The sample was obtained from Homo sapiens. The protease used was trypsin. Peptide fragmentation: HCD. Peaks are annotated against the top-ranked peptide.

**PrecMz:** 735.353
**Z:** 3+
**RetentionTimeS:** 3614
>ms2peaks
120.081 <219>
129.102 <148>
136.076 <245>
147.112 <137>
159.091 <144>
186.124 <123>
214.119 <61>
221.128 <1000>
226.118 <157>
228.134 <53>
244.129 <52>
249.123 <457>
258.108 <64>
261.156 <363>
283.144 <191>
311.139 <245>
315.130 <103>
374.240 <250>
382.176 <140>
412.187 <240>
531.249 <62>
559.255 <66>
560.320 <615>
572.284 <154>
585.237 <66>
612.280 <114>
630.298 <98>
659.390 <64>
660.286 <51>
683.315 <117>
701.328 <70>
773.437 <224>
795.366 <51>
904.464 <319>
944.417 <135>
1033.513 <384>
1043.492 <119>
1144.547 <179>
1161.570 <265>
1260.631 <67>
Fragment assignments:
  147.112 y1 +K
  261.156 y2 +N
  374.240 y3 +L
  560.320 y4 +W
  659.390 y5 +V
  773.437 y6 +N
  904.464 y7 +M
  1033.513 y8 +E
  1161.570 y9 +Q
  1260.631 y10 +V
  249.123 b2 +TF
  412.187 b3 +Y
  559.255 b4 +F
  630.298 b5 +A
  701.328 b6 +A
  944.417 b8 +EN
  1043.492 b9 +V
  129.102 y1-H2O
  244.129 y2-NH3
  1144.547 y9-NH3
  572.284 y9-H2O++
  612.280 b5-H2O
  683.315 b6-H2O
  221.128 a2
  186.124 NV-CO internal
  214.119 NV internal
  228.134 VQ internal
  258.108 QE internal
  283.144 FY-CO internal
  311.139 FY internal
  315.130 AEN internal
  382.176 YFA internal
  120.081 imm(F)
  136.076 imm(Y)
  159.091 imm(W)
Candidate peptides:
1. TFYFAAENVQEMNVWLNK [almost certain]
Matched intensity: 95% | Bonds covered: 15 of 17 | Residues the ladder does not order: T1-F2, E7-N8